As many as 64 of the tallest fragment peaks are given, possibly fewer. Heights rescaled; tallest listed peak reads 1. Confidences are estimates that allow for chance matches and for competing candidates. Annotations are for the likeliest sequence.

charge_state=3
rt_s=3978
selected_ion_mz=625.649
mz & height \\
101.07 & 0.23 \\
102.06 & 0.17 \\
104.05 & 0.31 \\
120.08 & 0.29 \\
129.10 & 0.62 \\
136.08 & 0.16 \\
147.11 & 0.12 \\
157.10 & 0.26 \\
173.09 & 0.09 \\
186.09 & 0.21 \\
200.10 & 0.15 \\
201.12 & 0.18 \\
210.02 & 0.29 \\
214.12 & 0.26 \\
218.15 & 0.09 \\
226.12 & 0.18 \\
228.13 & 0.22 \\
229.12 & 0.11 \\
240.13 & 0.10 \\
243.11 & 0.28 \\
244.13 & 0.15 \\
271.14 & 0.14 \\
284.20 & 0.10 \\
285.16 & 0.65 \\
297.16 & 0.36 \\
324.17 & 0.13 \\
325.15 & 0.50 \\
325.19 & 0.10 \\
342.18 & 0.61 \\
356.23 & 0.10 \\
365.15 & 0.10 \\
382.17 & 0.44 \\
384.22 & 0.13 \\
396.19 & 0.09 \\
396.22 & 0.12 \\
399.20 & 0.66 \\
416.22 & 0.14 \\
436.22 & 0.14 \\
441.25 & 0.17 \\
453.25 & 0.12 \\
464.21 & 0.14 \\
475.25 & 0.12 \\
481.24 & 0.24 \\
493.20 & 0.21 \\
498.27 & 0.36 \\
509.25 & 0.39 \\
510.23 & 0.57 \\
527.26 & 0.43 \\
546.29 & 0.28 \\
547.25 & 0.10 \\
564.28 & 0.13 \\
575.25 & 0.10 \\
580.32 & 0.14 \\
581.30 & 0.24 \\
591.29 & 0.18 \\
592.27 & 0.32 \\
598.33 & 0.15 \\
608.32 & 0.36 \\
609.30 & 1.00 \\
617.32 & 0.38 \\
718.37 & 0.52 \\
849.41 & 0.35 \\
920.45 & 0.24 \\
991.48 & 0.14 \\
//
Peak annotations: 101.07 [Q immonium], 102.06 [E immonium], 104.05 [M immonium], 129.10 [a2], 147.11 [y1], 157.10 [b2], 201.12 [y2-NH3], 214.12 [int AAA], 218.15 [y2], 226.12 [b3-H2O], 244.13 [b3], 271.14 [int AQA], 325.19 [b4-H2O], 342.18 [int AQAA], 396.22 [b5-H2O], 475.25 [y4], 546.29 [y5], 617.32 [y6], 718.37 [y7], 849.41 [y8], 920.45 [y9], 991.48 [y10]
Sequences that fit:
#1 GVSVAQAAEAAAMTAAQEAK (0.99)
Modified residues: none; Chemical formula: C77H131N23O29S; Monoisotopic mass: 1873.9204 Da; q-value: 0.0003; Protein: Low-density lipoprotein receptor 1-like isoform X1 (LOC116303266, A0A6P8IP65); Location: 194-213; Order not fixed by the main ion series: G1-V2, V4-A10, Q17-E18

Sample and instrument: Material from Actinia fragacea was analysed. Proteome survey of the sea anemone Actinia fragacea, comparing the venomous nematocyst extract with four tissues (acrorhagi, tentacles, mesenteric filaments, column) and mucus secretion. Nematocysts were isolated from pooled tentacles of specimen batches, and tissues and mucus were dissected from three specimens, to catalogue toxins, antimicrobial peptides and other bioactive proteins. Conditions of this sample: extract: SDT buffer protein extract, trypsin digest. Digestion protease: trypsin. Fragmentation was carried out by HCD, with Q Exactive HF as the instrument.